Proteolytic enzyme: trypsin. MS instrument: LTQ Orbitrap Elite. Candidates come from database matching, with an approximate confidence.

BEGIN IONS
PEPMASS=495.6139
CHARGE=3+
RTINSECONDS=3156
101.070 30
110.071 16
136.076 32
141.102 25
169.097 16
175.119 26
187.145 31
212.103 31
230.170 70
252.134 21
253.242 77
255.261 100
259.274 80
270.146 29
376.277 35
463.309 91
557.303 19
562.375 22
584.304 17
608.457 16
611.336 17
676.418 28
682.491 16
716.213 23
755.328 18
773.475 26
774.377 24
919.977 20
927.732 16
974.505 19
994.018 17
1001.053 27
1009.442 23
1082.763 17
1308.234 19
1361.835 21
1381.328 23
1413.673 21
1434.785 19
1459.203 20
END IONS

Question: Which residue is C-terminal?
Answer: That is lysine (K).

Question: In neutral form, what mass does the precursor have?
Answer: 1483.820 Da; that is (m/z − 1.00728) times 3.

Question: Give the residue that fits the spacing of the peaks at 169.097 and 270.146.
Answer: Gap: 101.049 | Match: threonine (T) | Residue mass: 101.048

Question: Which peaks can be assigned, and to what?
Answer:
376.28	y1 +K(tmt)
463.31	y2 +S
562.38	y3 +V
676.42	y4 +N
773.48	y5 +P
169.10	b2 +PA
270.15	b3 +T
584.30	b6 +VSQ
252.13	b3-H2O
141.10	a2
101.07	immonium Q
230.17	intact tag

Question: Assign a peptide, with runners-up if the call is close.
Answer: PATVSQQPNVSK(tmt) (99%)

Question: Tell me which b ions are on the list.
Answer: b2, b3 and b6.

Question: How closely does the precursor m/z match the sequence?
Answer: The deviation from the calculated m/z of 495.6139 is +0.1 ppm.